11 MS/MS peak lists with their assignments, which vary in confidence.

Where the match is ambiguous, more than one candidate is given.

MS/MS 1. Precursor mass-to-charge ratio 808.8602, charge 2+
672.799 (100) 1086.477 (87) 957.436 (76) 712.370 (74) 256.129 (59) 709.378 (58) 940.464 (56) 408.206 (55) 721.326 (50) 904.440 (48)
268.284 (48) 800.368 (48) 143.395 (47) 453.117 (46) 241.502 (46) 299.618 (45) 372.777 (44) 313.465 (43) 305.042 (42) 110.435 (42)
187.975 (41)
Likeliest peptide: SSVQEEC[Methylthio]VSTISSSK
ID confidence: 90%
Other possibilities: none
Error: -0.7 ppm | Explained intensity: 29% | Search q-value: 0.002 | From protein: tRNA methyltransferase 10 homolog C (TRMT10C, Q7L0Y3)
Fragment assignments: 256.13 is b(3)-H2O | 408.21 is y(4) | 709.38 is y(7) | 957.44 is y(9) | 1086.48 is y(10)

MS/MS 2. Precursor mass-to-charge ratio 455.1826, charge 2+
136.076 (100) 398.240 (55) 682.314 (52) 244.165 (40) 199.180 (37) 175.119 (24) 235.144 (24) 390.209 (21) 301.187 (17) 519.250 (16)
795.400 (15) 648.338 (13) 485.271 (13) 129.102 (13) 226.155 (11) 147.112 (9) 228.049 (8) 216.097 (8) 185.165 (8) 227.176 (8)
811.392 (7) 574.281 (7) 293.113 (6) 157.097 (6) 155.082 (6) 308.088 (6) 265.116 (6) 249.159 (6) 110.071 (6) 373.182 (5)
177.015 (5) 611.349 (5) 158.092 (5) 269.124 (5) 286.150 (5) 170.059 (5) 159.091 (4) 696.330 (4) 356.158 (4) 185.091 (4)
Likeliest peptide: C[Methylthio]WESNPK
ID confidence: 90%
Other possibilities: none
Error: -1.6 ppm | Explained intensity: 15% | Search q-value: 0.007 | From protein: Beta-hexosaminidase subunit beta (HEXB, P07686)
Fragment assignments: 129.10 is y(1)-H2O | 147.11 is y(1) | 159.09 is Imm-W | 226.16 is y(2)-H2O | 244.17 is y(2) | 308.09 is a(2) | 574.28 is y(5)

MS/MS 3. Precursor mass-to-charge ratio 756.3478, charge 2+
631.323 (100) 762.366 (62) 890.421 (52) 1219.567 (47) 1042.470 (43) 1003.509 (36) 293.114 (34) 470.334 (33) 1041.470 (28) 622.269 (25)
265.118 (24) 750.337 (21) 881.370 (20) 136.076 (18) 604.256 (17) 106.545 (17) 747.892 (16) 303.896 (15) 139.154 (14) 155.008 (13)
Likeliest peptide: YESELQMPDIMR
ID confidence: 90%
Other possibilities: none
Error: +1.0 ppm | Explained intensity: 72% | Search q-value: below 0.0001 | From protein: N-alpha-acetyltransferase 30 (NAA30, Q147X3)
Fragment assignments: 136.08 is Imm-Y | 265.12 is a(2) | 293.11 is b(2) | 604.26 is b(5)-H2O | 622.27 is b(5) | 631.32 is y(5) | 750.34 is b(6) | 762.37 is y(6) | 881.37 is b(7) | 890.42 is y(7) | 1003.51 is y(8) | 1219.57 is y(10)

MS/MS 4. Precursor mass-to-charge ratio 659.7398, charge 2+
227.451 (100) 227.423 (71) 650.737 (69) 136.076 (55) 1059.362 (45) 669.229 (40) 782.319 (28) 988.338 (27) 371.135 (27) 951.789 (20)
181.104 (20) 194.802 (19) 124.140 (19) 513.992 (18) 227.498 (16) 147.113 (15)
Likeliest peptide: QMAGC[Methylthio]LEDC[Methylthio]TR
ID confidence: 90%
Other possibilities: none
Error: +0.5 ppm | Explained intensity: 40% | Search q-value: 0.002 | From protein: DNA-directed RNA polymerase, mitochondrial (POLRMT, O00411)
Fragment assignments: 371.14 is b(4)-NH3 | 650.74 is prec-H2O^2 | 669.23 is y(5) | 782.32 is y(6) | 988.34 is y(8) | 1059.36 is y(9)

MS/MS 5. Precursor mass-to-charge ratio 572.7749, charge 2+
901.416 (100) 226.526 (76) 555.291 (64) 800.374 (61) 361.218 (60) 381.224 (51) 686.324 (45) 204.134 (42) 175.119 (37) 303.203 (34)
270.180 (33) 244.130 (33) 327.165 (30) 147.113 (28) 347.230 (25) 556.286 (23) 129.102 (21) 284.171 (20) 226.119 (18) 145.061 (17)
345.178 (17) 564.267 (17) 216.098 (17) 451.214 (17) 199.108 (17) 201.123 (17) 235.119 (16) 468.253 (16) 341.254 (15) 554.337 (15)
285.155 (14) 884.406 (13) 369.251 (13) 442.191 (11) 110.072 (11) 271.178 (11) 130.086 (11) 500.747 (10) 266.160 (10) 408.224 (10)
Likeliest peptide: SGVTNMSSPHK
ID confidence: 99%
Other possibilities: none
Error: +0.9 ppm | Explained intensity: 61% | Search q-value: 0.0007 | From protein: TBC1 domain family member 13 (TBC1D13, Q9NVG8)
Fragment assignments: 110.07 is Imm-H | 129.10 is y(1)-H2O | 130.09 is y(1)-NH3 | 145.06 is b(2) | 147.11 is y(1) | 201.12 is internal VT | 216.10 is internal TN | 226.12 is b(3)-H2O | 235.12 is internal PH | 244.13 is b(3) | 266.16 is y(2)-H2O | 284.17 is y(2) | 327.17 is b(4)-H2O | 345.18 is b(4) | 381.22 is y(3) | 442.19 is b(5)-NH3 | 451.21 is y(8)^2 | 468.25 is y(4) | 500.75 is y(9)^2 | 555.29 is y(5) | 564.27 is prec-NH3^2 | 686.32 is y(6) | 800.37 is y(7) | 884.41 is y(8)-NH3 | 901.42 is y(8)

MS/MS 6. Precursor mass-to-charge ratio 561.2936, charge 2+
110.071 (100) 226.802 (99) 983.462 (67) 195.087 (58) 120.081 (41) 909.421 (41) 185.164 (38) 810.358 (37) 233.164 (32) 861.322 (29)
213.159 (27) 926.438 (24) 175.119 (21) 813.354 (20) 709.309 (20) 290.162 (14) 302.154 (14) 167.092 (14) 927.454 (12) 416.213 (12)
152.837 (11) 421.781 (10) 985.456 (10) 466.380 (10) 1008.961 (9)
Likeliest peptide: VLVTTNVC[Methylthio]AR
ID confidence: 90%
Other possibilities: none
Error: -0.6 ppm | Explained intensity: 25% | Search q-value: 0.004
Fragment assignments: 175.12 is y(1) | 185.16 is a(2) | 213.16 is b(2) | 416.21 is internal VTTN | 709.31 is y(6) | 810.36 is y(7) | 909.42 is y(8)

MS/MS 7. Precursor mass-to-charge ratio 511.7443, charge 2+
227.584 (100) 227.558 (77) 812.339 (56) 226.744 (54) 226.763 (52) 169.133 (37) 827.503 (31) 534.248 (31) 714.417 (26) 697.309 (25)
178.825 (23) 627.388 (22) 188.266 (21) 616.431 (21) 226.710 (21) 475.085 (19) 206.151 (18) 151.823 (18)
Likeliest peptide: LPDYIC[Methylthio]PR
ID confidence: 90%
Other possibilities: none
Error: +1.5 ppm | Explained intensity: 17% | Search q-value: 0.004 | From protein: E3 ubiquitin-protein ligase RNF126 (RNF126, Q9BV68)
Fragment assignments: 534.25 is y(4) | 697.31 is y(5) | 812.34 is y(6)

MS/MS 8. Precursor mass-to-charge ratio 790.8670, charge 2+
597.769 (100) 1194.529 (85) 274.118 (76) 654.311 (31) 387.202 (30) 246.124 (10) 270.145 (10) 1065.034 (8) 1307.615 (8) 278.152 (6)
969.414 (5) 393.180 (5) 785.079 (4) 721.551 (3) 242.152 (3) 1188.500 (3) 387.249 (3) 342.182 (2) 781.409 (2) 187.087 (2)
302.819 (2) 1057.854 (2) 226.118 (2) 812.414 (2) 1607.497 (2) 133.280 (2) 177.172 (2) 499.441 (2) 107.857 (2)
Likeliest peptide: SWLPQNC[Methylthio]TLVDMK
ID confidence: 90%
Other possibilities: none
Error: -0.2 ppm | Explained intensity: 86% | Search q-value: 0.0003 | From protein: Bifunctional phosphoribosylaminoimidazole carboxylase/phosphoribosylaminoimidazole succinocarboxamide synthetase (PAICS, P22234)
Fragment assignments: 226.12 is internal PQ | 246.12 is a(2) | 274.12 is b(2) | 278.15 is y(2) | 387.20 is b(3) | 393.18 is y(3) | 597.77 is y(10)^2 | 654.31 is y(11)^2 | 969.41 is y(8) | 1194.53 is y(10) | 1307.62 is y(11)

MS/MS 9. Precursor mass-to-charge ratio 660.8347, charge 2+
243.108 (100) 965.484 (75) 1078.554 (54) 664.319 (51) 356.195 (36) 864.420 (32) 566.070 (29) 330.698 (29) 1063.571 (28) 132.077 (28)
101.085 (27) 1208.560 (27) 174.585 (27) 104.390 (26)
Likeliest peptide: NQLTSLPSAIC[Methylthio]K
ID confidence: 90%
Other possibilities: none
Error: -2.2 ppm | Explained intensity: 61% | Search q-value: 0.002 | From protein: Protein flightless-1 homolog (FLII, Q13045)
Fragment assignments: 243.11 is b(2) | 356.20 is b(3) | 664.32 is y(6) | 864.42 is y(8) | 965.48 is y(9) | 1078.55 is y(10)

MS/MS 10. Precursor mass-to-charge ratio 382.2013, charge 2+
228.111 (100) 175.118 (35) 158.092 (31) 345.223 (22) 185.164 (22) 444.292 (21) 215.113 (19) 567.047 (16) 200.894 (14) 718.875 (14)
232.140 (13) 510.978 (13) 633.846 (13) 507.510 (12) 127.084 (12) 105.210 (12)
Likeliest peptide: C[Methylthio]GLVIGR
ID confidence: 98%
Other possibilities: none
Error: -0.0 ppm | Explained intensity: 38% | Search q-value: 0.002 | From protein: Far upstream element-binding protein 2 (KHSRP, Q92945)
Fragment assignments: 158.09 is y(1)-NH3 | 175.12 is y(1) | 215.11 is y(2)-NH3 | 232.14 is y(2) | 345.22 is y(3) | 444.29 is y(4)

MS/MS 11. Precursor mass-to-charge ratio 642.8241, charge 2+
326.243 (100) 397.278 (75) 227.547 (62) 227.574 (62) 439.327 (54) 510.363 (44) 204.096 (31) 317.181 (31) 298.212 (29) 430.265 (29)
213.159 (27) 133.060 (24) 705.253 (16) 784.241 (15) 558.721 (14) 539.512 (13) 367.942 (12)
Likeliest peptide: LVLADGVSYAC[Methylthio]K
ID confidence: 65%
Other possibilities: none
Fragment assignments: 213.16 is b(2) | 326.24 is b(3) | 397.28 is b(4)

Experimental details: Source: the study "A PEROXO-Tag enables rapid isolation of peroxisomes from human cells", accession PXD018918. Sample organism: Homo sapiens. Sample conditions: strain: HEK293T; material: whole-cell lysate; extract: none (whole-cell digest); pool: Control-PEROXO and HA-PEROXO cells combined, high pH fractionated. The protease here was trypsin. Acquisition instrument: Q Exactive HF-X.